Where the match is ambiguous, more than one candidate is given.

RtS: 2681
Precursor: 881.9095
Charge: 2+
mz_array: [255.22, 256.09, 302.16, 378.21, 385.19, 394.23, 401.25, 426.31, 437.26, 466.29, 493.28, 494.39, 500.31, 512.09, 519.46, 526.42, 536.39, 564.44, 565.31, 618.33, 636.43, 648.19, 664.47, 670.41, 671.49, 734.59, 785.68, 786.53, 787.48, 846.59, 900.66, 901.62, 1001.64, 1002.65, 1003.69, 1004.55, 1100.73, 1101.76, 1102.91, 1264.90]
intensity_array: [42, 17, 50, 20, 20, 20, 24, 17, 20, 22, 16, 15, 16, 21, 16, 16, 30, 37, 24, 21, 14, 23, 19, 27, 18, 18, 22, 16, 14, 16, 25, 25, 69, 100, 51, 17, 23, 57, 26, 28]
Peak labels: y10 = 1001.64, y2 = 255.22, y7 = 670.41, y9 = 900.66, y11 = 1100.73, y8 = 785.68, b4 = 385.19, a7 = 734.59, b5 = 500.31, y5 = 526.42
Matches:
* VVADDYVTDDSGTGIVH 99%
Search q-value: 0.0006
Order not shown by the fragments: V1-D4, S11-G12, T13-I15, V16-H17

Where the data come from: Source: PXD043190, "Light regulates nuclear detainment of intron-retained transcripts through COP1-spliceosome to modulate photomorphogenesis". The sample derives from Arabidopsis thaliana. Recorded for this sample: genotype: DCS4 overexpression (Flag tag); treatment: immunoprecipitation bait DCS4 (Flag tag). Digestion: trypsin. The spectra come from Orbitrap Fusion, and fragmentation was by HCD. Low-resolution MS/MS; allow 0.5 m/z on fragment masses.